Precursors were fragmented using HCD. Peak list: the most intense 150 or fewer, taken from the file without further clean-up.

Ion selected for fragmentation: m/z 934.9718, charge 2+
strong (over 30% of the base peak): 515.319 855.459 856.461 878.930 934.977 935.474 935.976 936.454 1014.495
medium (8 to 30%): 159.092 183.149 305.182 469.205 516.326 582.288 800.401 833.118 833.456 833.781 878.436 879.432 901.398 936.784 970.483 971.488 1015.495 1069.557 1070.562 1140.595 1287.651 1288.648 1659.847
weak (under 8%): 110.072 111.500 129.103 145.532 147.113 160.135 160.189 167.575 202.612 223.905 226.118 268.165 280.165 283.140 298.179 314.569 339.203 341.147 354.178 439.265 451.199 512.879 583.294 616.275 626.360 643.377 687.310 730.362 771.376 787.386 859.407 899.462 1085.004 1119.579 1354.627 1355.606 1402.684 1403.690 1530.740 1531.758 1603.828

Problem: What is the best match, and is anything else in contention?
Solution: LPGAGADFAVDPDQPLSAK
Match probability: 0.99

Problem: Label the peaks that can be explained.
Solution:
935.474 parent++ isotope
855.459 y8+
934.977 parent++
935.976 parent++ 2nd isotope
515.319 y5+
856.461 y8+ isotope
878.930 y18++ isotope
1014.495 b11+
970.483 y9+
878.436 y18++
879.432 y18++ 2nd isotope
1015.495 b11+ isotope
1069.557 y10+
469.205 PGAGAD internal
1140.595 y11+
305.182 y3+
516.326 y5+ isotope
183.149 a2+
971.488 y9+ isotope
582.288 b7+
1287.651 y12+
1070.562 y10+ isotope
800.401 b9+
1288.648 y12+ isotope
341.147 PDQ internal
1402.684 y13+
643.377 y6+
899.462 b10+
1403.690 y13+ isotope
226.118 QP internal
1530.740 y15+
583.294 b7+ isotope
1354.627 b14+
283.140 PGAG internal
354.178 PGAGA internal
339.203 b4+
147.113 y1+
129.103 y1-H2O+
268.165 b3+